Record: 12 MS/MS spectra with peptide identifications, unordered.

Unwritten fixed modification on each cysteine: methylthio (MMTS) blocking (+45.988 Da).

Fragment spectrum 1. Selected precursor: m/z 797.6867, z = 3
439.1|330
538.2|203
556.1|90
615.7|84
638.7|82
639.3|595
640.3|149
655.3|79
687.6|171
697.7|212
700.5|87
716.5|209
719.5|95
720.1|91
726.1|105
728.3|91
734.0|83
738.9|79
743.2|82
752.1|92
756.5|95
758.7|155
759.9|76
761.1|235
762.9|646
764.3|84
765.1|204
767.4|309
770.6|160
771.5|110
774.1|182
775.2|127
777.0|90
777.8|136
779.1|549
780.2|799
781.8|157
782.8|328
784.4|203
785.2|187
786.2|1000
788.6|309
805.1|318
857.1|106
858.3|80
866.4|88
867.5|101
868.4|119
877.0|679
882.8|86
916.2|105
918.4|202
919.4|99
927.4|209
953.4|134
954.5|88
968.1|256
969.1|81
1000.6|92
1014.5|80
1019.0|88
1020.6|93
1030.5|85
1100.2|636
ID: LIEAEDNMNCQMSNITVTYR
Confidence in the match: 0.90
Chemical formula: C97H159N27O35S4 | Organism: Homo sapiens
Ions assigned: b15^2+ 877.0; y5 639.3; y3 439.1; b16^2+ 927.4; y4 538.2; y15^2+ or b16-H2O^2+ 918.4; b7 785.2; y5 isotope 640.3; y8 953.4; b8 916.2; b5 556.1; y7 866.4; y8 isotope 954.5; b9 1030.5

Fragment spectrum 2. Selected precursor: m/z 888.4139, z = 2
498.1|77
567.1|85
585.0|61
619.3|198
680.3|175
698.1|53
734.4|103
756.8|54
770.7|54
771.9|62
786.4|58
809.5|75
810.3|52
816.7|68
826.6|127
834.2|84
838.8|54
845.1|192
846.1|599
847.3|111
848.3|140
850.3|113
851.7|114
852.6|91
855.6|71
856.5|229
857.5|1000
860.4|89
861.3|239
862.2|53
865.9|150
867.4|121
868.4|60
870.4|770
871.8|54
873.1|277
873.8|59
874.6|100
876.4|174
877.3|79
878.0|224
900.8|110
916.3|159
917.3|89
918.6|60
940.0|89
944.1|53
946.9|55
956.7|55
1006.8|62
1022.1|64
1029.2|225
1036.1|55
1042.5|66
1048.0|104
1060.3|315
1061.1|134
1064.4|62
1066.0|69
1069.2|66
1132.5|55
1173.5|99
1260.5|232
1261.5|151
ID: EGSEISIYYDPLICK
Confidence in the match: 0.90
Chemical formula: C79H122N16O26S2 | Organism: Caenorhabditis elegans
Ions assigned: y8 1060.3; b8-H2O 861.3; y10 1260.5; y5 619.3; y10 isotope 1261.5; y8 isotope 1061.1; y6 734.4; y9 1173.5; b5-H2O 498.1; b8-H2O isotope 862.2; b7-H2O 698.1

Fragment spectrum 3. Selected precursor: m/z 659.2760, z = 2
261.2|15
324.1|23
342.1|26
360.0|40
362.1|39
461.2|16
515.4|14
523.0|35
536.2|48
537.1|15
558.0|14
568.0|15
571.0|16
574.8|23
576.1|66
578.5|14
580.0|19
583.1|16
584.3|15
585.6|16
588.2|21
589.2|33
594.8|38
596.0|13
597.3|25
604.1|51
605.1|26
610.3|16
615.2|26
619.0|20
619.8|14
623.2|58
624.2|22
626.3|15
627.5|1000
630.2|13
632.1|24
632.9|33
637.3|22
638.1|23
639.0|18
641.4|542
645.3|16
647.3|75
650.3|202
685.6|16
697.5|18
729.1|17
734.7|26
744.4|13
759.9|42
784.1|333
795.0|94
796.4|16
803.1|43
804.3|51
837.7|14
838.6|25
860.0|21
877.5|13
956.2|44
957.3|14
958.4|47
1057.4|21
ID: [Acetyl]-STEYGCQVTNK
Confidence in the match: 0.90
Chemical formula: C53H84N14O21S2 | Organism: Caenorhabditis elegans
Ions assigned: p-H2O^2+ 650.3; y7 795.0; y8 958.4; b8 956.2; b3 360.0; y3 362.1; y10^2+ 594.8; b4 523.0; y5 589.2; b3-H2O 342.1; b9 1057.4; b8 isotope 957.3

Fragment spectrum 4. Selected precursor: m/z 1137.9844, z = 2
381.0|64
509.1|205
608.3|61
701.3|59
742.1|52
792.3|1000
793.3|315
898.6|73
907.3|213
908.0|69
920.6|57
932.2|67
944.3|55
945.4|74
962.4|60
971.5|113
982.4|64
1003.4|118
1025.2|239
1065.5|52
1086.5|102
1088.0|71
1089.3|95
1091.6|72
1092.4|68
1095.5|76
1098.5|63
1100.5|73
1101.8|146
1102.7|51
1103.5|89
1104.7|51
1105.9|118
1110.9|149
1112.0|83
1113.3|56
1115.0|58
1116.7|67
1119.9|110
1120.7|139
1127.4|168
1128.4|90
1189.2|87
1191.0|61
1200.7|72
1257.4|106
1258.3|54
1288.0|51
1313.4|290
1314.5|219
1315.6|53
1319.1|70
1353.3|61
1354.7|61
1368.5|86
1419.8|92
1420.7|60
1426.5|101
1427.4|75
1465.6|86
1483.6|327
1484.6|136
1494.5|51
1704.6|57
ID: LISSGNCQLGEGYDPSVQGCR
Confidence in the match: 0.90
Chemical formula: C91H147N27O33S4 | Organism: Caenorhabditis elegans
Ions assigned: y7 792.3; b14 1483.6; y7 isotope 793.3; y12 1313.4; y19^2+ 1025.2; y12 isotope 1314.5; y8 907.3; y4 509.1; y10 1127.4; b14 isotope 1484.6; y13 1426.5; y10 isotope 1128.4; b14-H2O 1465.6; b13 1368.5; y13 isotope 1427.4; b9-NH3 945.4; y3 381.0; y5 608.3; b9 962.4; b9-H2O 944.3

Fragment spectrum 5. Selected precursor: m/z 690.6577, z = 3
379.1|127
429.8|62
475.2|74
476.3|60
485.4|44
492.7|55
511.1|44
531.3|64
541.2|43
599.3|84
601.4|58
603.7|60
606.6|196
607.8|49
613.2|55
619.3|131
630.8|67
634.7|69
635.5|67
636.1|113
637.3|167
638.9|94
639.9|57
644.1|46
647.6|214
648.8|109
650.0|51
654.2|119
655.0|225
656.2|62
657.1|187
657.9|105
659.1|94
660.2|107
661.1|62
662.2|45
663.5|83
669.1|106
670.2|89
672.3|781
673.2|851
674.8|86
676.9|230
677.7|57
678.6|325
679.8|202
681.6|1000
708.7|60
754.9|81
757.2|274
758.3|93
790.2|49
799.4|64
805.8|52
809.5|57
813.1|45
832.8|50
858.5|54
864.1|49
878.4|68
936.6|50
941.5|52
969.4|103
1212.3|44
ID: IPDPCNIGLNETPEIENR
Confidence in the match: 0.90
Chemical formula: C86H140N24O31S2 | Organism: Caenorhabditis elegans
Ions assigned: y6 757.2; b11^2+ 606.6; b12^2+ 657.1; y6^2+ 379.1; y11^2+ 636.1; y5 660.2; b6-NH3 669.1; b9 969.4; y6 isotope 758.3; y4 531.3; b7 799.4; y7^2+ 429.8; y7 858.5

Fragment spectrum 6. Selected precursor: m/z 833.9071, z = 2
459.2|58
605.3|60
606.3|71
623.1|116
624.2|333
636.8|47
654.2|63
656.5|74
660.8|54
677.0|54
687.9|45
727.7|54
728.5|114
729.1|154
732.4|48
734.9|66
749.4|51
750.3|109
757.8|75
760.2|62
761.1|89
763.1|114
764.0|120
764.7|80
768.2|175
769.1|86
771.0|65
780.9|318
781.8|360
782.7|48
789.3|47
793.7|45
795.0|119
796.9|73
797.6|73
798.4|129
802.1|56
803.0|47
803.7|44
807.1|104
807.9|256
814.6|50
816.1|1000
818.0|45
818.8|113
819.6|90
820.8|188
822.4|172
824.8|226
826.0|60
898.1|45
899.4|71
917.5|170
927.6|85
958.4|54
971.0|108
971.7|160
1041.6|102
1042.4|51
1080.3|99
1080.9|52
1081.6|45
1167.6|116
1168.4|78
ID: VIFVQYCPDNAPVR
Confidence in the match: 0.90
Chemical formula: C75H115N19O20S2 | Organism: Caenorhabditis elegans
Ions assigned: p-H2O^2+ 824.8; y7 768.2; y8 917.5; b6 750.3; y9 1080.3; y7 isotope 769.1; b6-H2O 732.4

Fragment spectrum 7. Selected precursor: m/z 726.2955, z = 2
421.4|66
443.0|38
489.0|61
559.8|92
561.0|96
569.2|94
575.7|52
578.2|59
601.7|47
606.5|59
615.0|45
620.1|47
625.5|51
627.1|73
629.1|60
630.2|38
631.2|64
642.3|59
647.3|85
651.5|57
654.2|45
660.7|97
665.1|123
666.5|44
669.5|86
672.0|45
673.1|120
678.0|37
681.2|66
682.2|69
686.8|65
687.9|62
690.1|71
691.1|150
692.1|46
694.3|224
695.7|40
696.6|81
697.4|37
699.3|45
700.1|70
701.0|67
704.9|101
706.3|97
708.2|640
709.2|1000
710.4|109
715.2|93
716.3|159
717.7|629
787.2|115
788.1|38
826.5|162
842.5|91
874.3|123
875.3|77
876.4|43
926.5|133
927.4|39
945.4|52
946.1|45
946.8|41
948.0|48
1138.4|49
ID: EFDDASAGTYVCK
Confidence in the match: 0.90
Chemical formula: C61H90N14O23S2 | Organism: Caenorhabditis elegans
Ions assigned: a7 708.2; y6 716.3; y8 874.3; b6 665.1; y7 787.2; b6-H2O 647.3; y8 isotope 875.3; b4-H2O 489.0; b5 578.2; y9 945.4; b11-H2O 1138.4; y6-NH3 699.3; y7 isotope 788.1

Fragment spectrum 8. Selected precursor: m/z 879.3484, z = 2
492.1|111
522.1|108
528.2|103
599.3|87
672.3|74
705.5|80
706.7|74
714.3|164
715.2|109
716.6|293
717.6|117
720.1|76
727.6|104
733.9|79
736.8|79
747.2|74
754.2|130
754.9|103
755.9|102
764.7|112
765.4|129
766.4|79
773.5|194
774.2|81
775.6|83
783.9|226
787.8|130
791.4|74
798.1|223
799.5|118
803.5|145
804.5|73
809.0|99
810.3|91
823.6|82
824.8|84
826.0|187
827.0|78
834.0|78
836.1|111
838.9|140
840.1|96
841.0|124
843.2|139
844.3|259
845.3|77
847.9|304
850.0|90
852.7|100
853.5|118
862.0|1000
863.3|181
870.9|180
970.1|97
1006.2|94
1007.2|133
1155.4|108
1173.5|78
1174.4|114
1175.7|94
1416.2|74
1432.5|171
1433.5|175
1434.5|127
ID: LVEM[Oxidation]NCYEDASM[Oxidation]FK
Confidence in the match: 0.90
Chemical formula: C73H112N16O26S4 | Organism: Caenorhabditis elegans
Ions assigned: y12^2+ 773.5; y6 714.3; y7 843.2; y9 1155.4; y4 528.2; y8 1006.2; y5 599.3

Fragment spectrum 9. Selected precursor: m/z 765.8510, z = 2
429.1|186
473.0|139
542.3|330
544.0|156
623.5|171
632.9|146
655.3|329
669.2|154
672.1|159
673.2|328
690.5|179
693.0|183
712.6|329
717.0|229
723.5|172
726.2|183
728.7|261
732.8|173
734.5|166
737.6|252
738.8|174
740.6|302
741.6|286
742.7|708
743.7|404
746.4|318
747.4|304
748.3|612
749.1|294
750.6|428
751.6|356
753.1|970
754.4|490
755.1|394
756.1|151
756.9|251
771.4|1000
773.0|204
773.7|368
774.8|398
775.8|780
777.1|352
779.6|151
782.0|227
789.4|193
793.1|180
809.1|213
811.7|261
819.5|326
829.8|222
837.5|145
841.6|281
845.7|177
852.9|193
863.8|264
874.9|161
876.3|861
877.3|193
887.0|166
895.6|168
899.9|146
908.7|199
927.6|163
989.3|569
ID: ITDVIIGFQACCR
Confidence in the match: 0.99
Chemical formula: C64H107N17O18S4 | Organism: Homo sapiens
Ions assigned: y7 876.3; y8 989.3; b5 542.3; b6 655.3; p-H2O^2+ 756.9; y7 isotope 877.3; b4 429.1; y5 672.1; y4 544.0; y3 473.0

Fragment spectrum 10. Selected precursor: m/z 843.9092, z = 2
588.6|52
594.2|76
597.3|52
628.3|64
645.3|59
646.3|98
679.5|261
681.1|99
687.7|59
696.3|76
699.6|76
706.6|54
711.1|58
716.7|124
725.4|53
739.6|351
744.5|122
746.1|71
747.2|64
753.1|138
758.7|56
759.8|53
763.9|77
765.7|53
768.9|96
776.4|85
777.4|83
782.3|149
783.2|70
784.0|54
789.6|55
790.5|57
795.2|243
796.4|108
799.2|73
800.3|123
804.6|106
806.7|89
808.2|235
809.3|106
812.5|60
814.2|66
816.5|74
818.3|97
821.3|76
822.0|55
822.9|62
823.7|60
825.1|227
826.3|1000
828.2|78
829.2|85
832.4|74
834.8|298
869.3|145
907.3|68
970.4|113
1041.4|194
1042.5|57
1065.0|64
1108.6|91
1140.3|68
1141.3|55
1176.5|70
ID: LFASQVATSTSAQCVK
Confidence in the match: 0.90
Chemical formula: C71H119N19O24S2 | Organism: Caenorhabditis elegans
Ions assigned: p-H2O^2+ 834.8; y10 1041.4; y7 782.3; y8 869.3; b8-H2O 800.3; y9 970.4; y6 681.1; b6 646.3; b8 818.3; y5 594.2; y7 isotope 783.2; b6-H2O 628.3; y10 isotope 1042.5

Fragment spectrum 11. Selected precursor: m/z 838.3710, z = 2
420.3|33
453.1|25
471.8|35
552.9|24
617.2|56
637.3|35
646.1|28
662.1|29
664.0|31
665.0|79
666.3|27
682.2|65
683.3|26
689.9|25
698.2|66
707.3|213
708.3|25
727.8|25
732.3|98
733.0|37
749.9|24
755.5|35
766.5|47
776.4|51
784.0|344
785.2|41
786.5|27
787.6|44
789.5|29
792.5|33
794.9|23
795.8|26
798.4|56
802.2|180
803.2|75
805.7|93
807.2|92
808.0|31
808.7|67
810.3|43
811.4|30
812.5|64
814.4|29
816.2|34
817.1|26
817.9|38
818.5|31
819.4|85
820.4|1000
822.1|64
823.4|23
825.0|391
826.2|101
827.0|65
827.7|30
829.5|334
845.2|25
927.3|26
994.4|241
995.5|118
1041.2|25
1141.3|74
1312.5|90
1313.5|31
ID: DFTGNFCIDEDILK
Confidence in the match: 0.99
Chemical formula: C73H110N16O25S2 | Organism: Caenorhabditis elegans
Ions assigned: p-H2O^2+ 829.5; y8 994.4; y12^2+ 707.3; y8 isotope 995.5; y6 732.3; y11 1312.5; b6 682.2; y5 617.2; y11 isotope 1313.5; b8-NH3 927.3; b6 isotope 683.3

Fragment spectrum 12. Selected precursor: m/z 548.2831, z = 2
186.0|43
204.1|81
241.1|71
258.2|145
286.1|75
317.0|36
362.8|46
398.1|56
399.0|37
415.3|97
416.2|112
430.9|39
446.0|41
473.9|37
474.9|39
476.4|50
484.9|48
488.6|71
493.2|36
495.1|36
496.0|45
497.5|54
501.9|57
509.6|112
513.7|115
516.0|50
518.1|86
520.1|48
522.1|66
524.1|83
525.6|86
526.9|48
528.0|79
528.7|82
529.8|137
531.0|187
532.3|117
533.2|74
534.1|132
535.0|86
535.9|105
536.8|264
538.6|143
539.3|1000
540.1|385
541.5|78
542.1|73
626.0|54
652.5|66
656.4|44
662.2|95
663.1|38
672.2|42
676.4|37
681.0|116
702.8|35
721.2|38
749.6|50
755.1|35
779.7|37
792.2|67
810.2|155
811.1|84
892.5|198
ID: WVEKHPDGK
Confidence in the match: 0.95
Chemical formula: C50H74N14O14 | Organism: Caenorhabditis elegans
Ions assigned: p-H2O^2+ 539.3; b7 892.5; y7 810.2; a2 258.2; y4 416.2; b3 415.3; b5-H2O 662.2; y7 isotope 811.1; y2 204.1; b2 286.1; b5-H2O isotope 663.1

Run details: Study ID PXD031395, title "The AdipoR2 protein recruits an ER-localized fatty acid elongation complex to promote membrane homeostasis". The study covers Caenorhabditis elegans and Homo sapiens. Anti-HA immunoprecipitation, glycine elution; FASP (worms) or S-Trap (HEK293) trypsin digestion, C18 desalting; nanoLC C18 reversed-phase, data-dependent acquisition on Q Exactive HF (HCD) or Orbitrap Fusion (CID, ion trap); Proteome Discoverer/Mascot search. Sample conditions: material: whole worms; genotype: HA::PAQR-2 (endogenous tag); extract: anti-HA immunoprecipitate; method: Orbitrap Fusion, CID ion trap. Enzyme: trypsin. Fragmentation used: CID. MS2 resolution: low (0.5 m/z tolerance).